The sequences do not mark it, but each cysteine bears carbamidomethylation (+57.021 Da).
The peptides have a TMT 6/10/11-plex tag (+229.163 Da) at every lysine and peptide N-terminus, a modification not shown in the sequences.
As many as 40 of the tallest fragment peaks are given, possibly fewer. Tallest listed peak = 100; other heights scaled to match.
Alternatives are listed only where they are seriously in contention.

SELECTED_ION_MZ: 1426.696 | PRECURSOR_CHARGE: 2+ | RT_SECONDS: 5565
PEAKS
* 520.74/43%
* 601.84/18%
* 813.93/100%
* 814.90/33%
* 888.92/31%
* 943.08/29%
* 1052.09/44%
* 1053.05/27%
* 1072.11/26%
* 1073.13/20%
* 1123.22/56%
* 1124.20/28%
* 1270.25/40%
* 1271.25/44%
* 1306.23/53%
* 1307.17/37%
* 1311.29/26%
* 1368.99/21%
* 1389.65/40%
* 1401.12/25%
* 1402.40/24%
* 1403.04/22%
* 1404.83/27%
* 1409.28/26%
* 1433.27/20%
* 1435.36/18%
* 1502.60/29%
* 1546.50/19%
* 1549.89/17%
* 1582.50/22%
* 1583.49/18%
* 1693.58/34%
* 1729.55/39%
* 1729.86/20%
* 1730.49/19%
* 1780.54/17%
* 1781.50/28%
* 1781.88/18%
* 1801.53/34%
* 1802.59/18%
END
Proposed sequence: DVTGPDEESFLYFAYGSNLLTER - 0.90
Mods: only the fixed ones
Elemental formula: C126[13C]4H191N28[15N]O43
Explained intensity: 56%
Bond coverage: 10 of 22
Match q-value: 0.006
Labelled peaks: b4 = 601.84, b6 = 813.93, b6 M+1 = 814.90, b7 = 943.08, y9 = 1052.09, y9 M+1 = 1053.05, b8 = 1072.11, b8 M+1 = 1073.13, y10 = 1123.22, y10 M+1 = 1124.20, y11 = 1270.25, b10 = 1306.23, b10 M+1 = 1307.17, y12 = 1433.27, y13 = 1546.50, b12 = 1582.50, b12 M+1 = 1583.49, y14 = 1693.58, b13 = 1729.55, y15 = 1780.54

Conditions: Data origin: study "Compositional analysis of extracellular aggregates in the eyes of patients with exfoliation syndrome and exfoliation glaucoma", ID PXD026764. Organism of origin: Homo sapiens. Lens capsule and aqueous humor from cataract surgery patients with exfoliation syndrome or exfoliation glaucoma were compared with cataract controls using TMT proteomics. The aim was to define the composition of exfoliation material and find biomarkers. Recorded for this sample: material: lens capsule; fraction: 23% acetonitrile elution step. The protease used was trypsin. Spectra were acquired by CID fragmentation; the instrument was Orbitrap Fusion. Fragment masses are of low resolution, good to about 0.5 m/z.